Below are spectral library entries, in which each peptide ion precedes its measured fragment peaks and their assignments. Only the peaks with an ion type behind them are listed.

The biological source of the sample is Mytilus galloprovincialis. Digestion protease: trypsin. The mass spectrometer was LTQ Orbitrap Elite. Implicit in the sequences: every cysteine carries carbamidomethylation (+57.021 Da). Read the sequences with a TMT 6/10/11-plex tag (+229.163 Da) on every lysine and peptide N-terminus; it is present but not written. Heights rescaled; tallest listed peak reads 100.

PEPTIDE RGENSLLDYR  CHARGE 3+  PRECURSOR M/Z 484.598
102.055/2 = Imm-E
112.087/3 = Imm-R-17
136.076/32 = Imm-Y
158.093/8 = y(1)-17
173.128/4 = SL-28 internal
175.119/25 = y(1)
193.639/2 = b(1)^2
201.123/2 = SL internal
230.170/14 = tag ion
286.671/2 = b(3)^2
321.155/12 = y(2)-17
338.182/100 = y(2)
343.692/3 = b(4)^2
378.202/2 = b(5)-18^2
426.266/5 = b(2)-17
436.182/2 = y(3)-17
443.750/6 = b(6)^2
453.210/9 = y(3)
500.293/2 = b(7)^2
544.341/6 = a(3)
555.309/12 = b(3)-17
566.293/15 = y(4)
572.335/3 = b(3)
669.351/9 = b(4)-17
679.377/4 = y(5)
686.381/3 = b(4)
745.415/26 = a(5)
755.397/2 = b(5)-18
756.383/8 = b(5)-17
766.411/3 = y(6)
773.413/24 = b(5)
858.499/25 = a(6)
886.496/4 = b(6)
1114.605/16 = b(8)
Assignment confidence: secure